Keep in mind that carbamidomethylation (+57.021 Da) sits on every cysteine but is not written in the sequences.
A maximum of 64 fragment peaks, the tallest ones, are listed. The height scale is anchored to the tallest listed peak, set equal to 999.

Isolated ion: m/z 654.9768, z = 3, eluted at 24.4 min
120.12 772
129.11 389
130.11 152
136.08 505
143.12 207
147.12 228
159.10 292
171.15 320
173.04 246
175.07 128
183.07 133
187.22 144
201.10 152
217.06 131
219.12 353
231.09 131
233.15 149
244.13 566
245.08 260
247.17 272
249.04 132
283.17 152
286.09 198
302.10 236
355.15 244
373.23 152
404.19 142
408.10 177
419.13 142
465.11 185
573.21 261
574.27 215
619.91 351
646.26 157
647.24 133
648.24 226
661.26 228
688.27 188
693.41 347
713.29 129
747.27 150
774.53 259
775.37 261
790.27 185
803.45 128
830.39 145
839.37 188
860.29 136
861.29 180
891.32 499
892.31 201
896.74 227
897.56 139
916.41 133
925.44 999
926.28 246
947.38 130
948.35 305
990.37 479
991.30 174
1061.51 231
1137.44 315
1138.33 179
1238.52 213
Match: IGDEYFTFVTECKEPK (prob. 0.99)
Modified residues: only the fixed ones
Theoretical neutral mass: 1961.9081 Da
Matched intensity: 56%
Protein match: T-complex protein 1 subunit gamma (CCT3, P48605)
Stretches of unproven order: C12-K13
Fragment matches:
120.12 772 imm F
129.11 389 y1-18
130.11 152 ?
136.08 505 imm Y
143.12 207 a2
147.12 228 y1
159.10 292 ?
171.15 320 b2
173.04 246 ?
175.07 128 ?
183.07 133 ?
187.22 144 y3^2
201.10 152 ?
217.06 131 ?
219.12 353 ?
231.09 131 ?
233.15 149 ?
244.13 566 y2
245.08 260 ?
247.17 272 ?
249.04 132 ?
283.17 152 ?
286.09 198 b3
302.10 236 ?
355.15 244 y3-18
373.23 152 y3
404.19 142 ?
408.10 177 ?
419.13 142 ?
465.11 185 ?
573.21 261 ?
574.27 215 ?
619.91 351 y10^2
646.26 157 ?
647.24 133 ?
648.24 226 ?
661.26 228 y5
688.27 188 ?
693.41 347 y11^2
713.29 129 ?
747.27 150 ?
774.53 259 ?
775.37 261 y12^2
790.27 185 y6
803.45 128 ?
830.39 145 ?
839.37 188 y13^2
860.29 136 b14^2
861.29 180 ?
891.32 499 y7
892.31 201 y7+i
896.74 227 y14^2
897.56 139 ?
916.41 133 ?
925.44 999 y15^2
926.28 246 ?
947.38 130 ?
948.35 305 ?
990.37 479 y8
991.30 174 y8+i
1061.51 231 ?
1137.44 315 y9
1138.33 179 y9+i
1238.52 213 y10

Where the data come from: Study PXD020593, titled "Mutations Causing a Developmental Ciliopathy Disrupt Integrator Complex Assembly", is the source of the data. The study's record names Drosophila melanogaster and Homo sapiens. Sample conditions: strain: S2. Peptides were produced with trypsin as the protease. The data come from Orbitrap Fusion. Expect fragment mass errors of up to 0.5 m/z.